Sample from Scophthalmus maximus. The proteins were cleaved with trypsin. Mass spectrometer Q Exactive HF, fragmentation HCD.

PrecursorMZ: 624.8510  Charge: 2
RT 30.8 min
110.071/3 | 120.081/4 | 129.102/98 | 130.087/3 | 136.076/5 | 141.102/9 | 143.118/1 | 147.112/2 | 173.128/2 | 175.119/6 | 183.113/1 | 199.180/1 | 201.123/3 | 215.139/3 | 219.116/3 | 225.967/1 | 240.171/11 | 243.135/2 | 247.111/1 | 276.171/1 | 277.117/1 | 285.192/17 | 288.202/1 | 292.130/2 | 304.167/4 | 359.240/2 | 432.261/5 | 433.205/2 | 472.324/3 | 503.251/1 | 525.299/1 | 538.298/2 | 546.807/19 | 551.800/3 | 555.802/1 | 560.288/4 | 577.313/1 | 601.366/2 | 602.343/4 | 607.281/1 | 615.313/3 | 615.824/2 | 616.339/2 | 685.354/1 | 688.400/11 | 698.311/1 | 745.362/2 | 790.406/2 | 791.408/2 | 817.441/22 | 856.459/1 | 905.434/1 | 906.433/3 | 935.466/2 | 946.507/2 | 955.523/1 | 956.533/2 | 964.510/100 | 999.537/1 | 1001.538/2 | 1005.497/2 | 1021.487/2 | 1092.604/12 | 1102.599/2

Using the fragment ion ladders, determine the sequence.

The precursor at m/z 624.8510, charge 2+, has a neutral mass of 1247.687 Da.

y ladder, starting at 19.018 for water plus a proton, read from the C-terminus:
y1 175.119: +156.101 = R
y2 288.202: +113.083 = L/I
y3 359.240: +71.038 = A
y4 472.324: +113.084 = L/I
y5 601.366: +129.042 = E
y6 688.400: +87.034 = S
y7 817.441: +129.041 = E
y8 964.510: +147.069 = F
y9 1092.604: +128.094 = K
MH+ exceeds the last y ion by 156.09, corresponding to V with the terminal +57.02

Start at 1.007 (a proton) and follow the b series from the N-terminus:
b2 285.192: +284.185 = a gap consistent with K + R
b3 432.261: +147.069 = F

Spectrum assigned to (cam)-VKFESELAIR (calc. 1247.687 Da). Note that the steps do not separate L from I.

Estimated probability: 85%
What each peak is: Imm-F = 120.081, a1 = 129.102, y1 = 175.119, int(EL-CO) = 215.139, int(EL) = 243.135, int(KF) = 276.171, int(FE) = 277.117, b2 = 285.192, y2 = 288.202, y3 = 359.240, b3 = 432.261, y4 = 472.324, y9-NH3 2+ = 538.298, y9 2+ = 546.807, y5 = 601.366, prec-NH3 2+ = 616.339, y6 = 688.400, y7 = 817.441, y8-H2O = 946.507, y8 = 964.510, y9 = 1092.604